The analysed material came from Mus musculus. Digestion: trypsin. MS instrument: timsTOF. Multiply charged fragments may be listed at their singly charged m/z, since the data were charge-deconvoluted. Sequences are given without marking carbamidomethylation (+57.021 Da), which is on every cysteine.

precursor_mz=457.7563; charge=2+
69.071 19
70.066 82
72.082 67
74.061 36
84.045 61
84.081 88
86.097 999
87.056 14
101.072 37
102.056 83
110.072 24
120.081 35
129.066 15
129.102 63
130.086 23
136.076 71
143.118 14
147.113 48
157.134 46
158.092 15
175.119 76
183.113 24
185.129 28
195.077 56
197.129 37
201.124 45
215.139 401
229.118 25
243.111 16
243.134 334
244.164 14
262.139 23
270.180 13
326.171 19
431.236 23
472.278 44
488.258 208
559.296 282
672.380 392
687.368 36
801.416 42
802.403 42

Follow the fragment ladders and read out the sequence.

The 2+ precursor at m/z 457.7563 corresponds to a neutral mass of 913.498 Da.

We read the y series from the C-terminus, starting from water plus a proton (19.018):
y1 175.119: +156.101 = R
y 431.236: +256.117 = maybe Q + Q
y 488.258: +57.022 = G
y 559.296: +71.038 = A
y 672.380: +113.084 = L/I
y 801.416: +129.036 = E
Spacing between the final y ion and MH+: 113.09 = L/I

Sequence with mass gaps: LELAG[256.117 Da]R. L stands for leucine or isoleucine, which have the same mass.

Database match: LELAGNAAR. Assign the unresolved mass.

Gap 256.117 -> NAA (256.117)
The whole peptide comes to 913.498 Da, against 913.498 measured.

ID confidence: confident, 99%
Ions assigned:
| m/z | ion |
|---|---|
| 175.12 | y1 |
| 431.24 | y4 |
| 488.26 | y5 |
| 559.30 | y6 |
| 672.38 | y7 |
| 801.42 | y8 |
| 243.13 | b2 |
| 158.09 | y1-NH3 |
| 215.14 | a2 |
| 101.07 | internal-AG-CO |
| 129.07 | internal-AG |
| 157.13 | internal-LA-CO |
| 185.13 | internal-LA |
| 243.11 | internal-AGN |
| 84.05 | imm E-H2O |
| 86.10 | imm L/I |
| 87.06 | imm N |
| 102.06 | imm E |